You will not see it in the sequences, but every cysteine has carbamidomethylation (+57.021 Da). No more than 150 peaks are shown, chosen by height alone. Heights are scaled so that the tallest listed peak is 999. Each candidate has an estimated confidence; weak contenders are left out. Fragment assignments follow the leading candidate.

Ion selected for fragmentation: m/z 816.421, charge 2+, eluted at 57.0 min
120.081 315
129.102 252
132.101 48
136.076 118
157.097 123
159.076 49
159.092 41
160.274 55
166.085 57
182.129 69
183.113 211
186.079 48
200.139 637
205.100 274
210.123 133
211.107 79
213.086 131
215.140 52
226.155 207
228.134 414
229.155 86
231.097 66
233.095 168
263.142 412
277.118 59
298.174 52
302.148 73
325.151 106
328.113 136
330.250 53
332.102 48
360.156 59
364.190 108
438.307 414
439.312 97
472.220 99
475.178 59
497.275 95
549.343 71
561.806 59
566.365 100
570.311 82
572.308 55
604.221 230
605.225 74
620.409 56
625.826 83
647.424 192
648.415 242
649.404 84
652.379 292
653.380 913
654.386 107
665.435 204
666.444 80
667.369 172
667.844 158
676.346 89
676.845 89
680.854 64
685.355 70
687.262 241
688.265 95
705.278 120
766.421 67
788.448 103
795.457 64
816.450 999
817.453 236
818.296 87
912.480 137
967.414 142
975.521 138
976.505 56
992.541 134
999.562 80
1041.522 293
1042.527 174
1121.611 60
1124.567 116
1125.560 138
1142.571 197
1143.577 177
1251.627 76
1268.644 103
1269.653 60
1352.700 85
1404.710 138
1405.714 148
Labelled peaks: 132.101 y1+, 263.142 y2+, 364.190 y3+, 967.414 y8+, 1404.710 y12+, 228.134 b2+, 566.365 b5+, 665.435 b6+, 992.541 b9+, 570.311 b10++, 1268.644 b11+, 685.355 b12++, 210.123 b2-H2O+, 211.107 b2-NH3+, 549.343 b5-NH3+, 647.424 b6-H2O+, 648.415 b6-NH3+, 975.521 b9-NH3+, 1251.627 b11-NH3+, 625.826 b11-H2O++, 676.346 b12-H2O++, 676.845 b12-NH3++, 200.139 a2+, 328.113 int. PDD, 438.307 int. VPKI, 604.221 int. PDDFE, 120.081 immonium F, 439.312 int. VPKI isotope, 605.225 int. PDDFE isotope, 666.444 b6+ isotope, 1269.653 b11+ isotope, 1405.714 y12+ isotope
Candidate: QVPKIVPDDFETML
ID confidence: 0.99
Modified residues: none | Elemental formula: C74H118N16O23S | Theoretical neutral mass: 1630.8276 Da | Cleavages seen: 8 of 13 | Protein's organism: Homo sapiens | Precursor neutral mass: 1630.827 Da | Termini: one end was not made by the enzyme | Order taken from the database: Q1-V2, P3-I5, P7-D9

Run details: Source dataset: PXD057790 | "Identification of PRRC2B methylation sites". Sample source (organism): Homo sapiens. The sample: strain: HEK 293T; extract: chymotrypsin digest. Protein digestion was performed with chymotrypsin. For these measurements the instrument was Q Exactive and fragmentation was done by HCD.